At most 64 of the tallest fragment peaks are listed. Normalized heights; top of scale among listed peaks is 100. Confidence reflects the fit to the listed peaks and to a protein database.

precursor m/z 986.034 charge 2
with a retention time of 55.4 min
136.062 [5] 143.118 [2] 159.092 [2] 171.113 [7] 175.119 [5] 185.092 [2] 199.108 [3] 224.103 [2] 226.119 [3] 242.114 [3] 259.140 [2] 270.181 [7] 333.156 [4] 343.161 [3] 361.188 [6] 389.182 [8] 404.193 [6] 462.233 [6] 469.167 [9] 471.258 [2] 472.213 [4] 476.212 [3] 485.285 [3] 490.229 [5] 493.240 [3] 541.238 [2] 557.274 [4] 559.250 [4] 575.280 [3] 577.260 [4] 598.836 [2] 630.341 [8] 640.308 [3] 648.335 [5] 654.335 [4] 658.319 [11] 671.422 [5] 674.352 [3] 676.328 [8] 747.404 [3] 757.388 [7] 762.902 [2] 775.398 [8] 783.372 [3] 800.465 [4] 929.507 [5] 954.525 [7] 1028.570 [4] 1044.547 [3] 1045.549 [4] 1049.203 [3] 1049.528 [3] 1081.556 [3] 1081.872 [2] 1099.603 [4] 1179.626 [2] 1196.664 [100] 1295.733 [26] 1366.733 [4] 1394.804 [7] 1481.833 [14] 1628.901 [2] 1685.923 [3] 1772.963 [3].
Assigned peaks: y1 +R = 175.119, y6 = 671.422, y7 +E = 800.465, y8 +E = 929.507, y9 +V = 1028.570, y10 +A = 1099.603, y11 +P = 1196.664, y11^2 = 598.836, y12 +V = 1295.733, y13 +V = 1394.804, y14 +S = 1481.833, y15 +F = 1628.901, y16 +G = 1685.923, y17 +S = 1772.963, b2 +TP = 199.108, b4 +SG = 343.161, b5 +F = 490.229, b6 +S = 577.260, b7 +V = 676.328, b8 +V = 775.398, y11-NH3 = 1179.626, b6-H2O = 559.250, b7-H2O = 658.319, b8-H2O = 757.388, a2 = 171.113, a5 = 462.233, a7 = 648.335, a8 = 747.404, int. PS = 185.092, int. PSG-H2O = 224.103, int. PSG = 242.114, int. GLV = 270.181, int. PSGF = 389.182, int. PSGFS = 476.212, int. PSGFSV = 575.280
Shortlist:
#1 TPSGFSVVPAVEEGLVVQR	0.99
Chemical formula: C88H143N23O28
Explained intensity: 73%
Backbone bonds with an ion: 13 of 18
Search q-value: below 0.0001
Protein's organism: Frankia alni
Order taken from the database: T1-P2, G14-Q18

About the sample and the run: Sample organism: Frankia alni ACN14a. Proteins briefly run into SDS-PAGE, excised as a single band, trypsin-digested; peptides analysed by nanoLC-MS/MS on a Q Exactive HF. Sample conditions: strain: ACN14a. The digest was prepared with trypsin.